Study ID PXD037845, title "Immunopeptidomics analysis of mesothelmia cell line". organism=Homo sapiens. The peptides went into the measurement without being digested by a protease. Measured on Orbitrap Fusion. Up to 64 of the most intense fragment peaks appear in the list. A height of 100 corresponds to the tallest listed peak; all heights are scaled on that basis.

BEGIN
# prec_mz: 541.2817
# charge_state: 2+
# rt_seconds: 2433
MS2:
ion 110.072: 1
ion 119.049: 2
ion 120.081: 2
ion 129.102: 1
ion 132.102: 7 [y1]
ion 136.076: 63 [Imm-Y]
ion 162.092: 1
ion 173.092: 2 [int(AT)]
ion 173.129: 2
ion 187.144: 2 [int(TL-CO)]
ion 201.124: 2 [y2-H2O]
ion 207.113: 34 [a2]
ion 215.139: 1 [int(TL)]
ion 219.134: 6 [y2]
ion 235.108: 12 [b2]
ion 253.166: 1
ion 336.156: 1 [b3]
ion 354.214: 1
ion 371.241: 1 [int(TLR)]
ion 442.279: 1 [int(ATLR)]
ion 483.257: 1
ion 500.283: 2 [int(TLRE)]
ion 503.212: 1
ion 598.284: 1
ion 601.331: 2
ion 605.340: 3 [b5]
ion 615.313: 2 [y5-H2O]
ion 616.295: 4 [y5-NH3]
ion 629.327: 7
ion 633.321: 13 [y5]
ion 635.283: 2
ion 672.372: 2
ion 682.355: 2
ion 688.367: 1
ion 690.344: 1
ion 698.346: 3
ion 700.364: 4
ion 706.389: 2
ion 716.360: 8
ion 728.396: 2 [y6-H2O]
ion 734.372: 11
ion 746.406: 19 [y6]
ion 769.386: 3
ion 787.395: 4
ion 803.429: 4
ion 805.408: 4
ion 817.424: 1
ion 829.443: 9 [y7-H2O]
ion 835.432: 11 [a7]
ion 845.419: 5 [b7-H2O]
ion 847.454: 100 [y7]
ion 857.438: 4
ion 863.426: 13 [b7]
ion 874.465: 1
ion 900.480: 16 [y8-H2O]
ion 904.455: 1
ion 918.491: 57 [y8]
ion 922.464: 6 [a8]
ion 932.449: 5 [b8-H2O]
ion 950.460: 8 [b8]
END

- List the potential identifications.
  YATLREESL (99%)

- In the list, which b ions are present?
  b2, b3, b5, b7 and b8.

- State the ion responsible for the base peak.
  m/z 847.454 is due to y7, that is, the last 7 residues (TLREESL), charge 1+.

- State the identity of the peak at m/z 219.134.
  At m/z 219.134 the ion is y2, which denotes the last 2 residues (SL), charge 1+.

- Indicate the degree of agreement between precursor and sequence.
  Calculated m/z 541.2798 implies an error of +3.4 ppm.